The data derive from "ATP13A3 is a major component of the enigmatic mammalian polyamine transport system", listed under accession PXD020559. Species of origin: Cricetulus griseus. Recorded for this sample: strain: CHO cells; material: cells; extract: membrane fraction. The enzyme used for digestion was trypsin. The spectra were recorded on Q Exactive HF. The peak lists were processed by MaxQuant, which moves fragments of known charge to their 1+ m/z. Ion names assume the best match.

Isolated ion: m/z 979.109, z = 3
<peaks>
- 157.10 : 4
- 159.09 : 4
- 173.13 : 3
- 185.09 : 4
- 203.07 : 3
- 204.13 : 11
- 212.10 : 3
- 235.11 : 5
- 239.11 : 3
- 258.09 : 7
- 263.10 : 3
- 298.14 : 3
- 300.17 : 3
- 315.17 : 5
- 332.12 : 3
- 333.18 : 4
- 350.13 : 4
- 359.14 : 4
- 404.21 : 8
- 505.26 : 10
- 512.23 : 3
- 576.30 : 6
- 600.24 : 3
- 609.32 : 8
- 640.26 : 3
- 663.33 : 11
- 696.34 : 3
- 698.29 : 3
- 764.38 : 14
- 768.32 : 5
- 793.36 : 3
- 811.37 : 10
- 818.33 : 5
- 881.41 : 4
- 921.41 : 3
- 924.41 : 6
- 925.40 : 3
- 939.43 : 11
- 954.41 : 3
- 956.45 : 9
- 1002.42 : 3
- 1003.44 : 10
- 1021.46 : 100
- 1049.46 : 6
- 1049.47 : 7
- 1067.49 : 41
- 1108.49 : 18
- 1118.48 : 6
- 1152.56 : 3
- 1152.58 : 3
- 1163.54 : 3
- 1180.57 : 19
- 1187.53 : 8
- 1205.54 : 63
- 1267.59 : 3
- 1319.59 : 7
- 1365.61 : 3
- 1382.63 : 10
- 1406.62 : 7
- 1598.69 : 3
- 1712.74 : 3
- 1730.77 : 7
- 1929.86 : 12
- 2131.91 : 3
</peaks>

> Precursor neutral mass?
2934.305 Da = 3 × (m/z − 1.00728).

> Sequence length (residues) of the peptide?
27 residues long.

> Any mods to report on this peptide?
Yes, as follows: carbamidomethylation on C19.

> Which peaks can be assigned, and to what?
204.13 is y2; 333.18 is y3; 404.21 is y4; 505.26 is y5; 576.30 is y6; 663.33 is y7; 764.38 is y8; 924.41 is y9; 1021.46 is y10; 1108.49 is y11; 1205.54 is y12; 1319.59 is y13; 1406.62 is y14; 300.17 is b2; 609.32 is b5; 696.34 is b6; 811.37 is b7; 939.43 is b8; 1067.49 is b9; 1180.57 is b10; 1382.63 is b12; 1730.77 is b15; 315.17 is y3-H2O; 1003.44 is y10-H2O; 1187.53 is y12-H2O; 793.36 is b7-H2O; 1049.47 is b9-H2O; 1163.54 is b10-NH3; 1365.61 is b12-NH3; 1152.58 is a10; 157.10 is int PS-CO; 185.09 is int PS; 203.07 is int SD; 212.10 is int NP; 235.11 is int FS; 239.11 is int TH; 258.09 is int PC[Carbamidomethyl]; 263.10 is int DF; 332.12 is int SDF-H2O; 350.13 is int SDF; 359.14 is int PC[Carbamidomethyl]T; 159.09 is imm W

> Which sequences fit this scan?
{"LWTHASDQQISDFSNPSPC[Carbamidomethyl]TSATAEGK": 0.99}

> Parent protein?
Nucleoporin NDC1 (Ndc1, A0A8C2N207), residues 585 to 611.

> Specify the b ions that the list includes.
b2, b5, b6, b7, b8, b9, b10, b12 and b15.

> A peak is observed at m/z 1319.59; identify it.
m/z 1319.59 corresponds to y13, i.e. the last 13 residues (NPSPCTSATAEGK), charge 1+.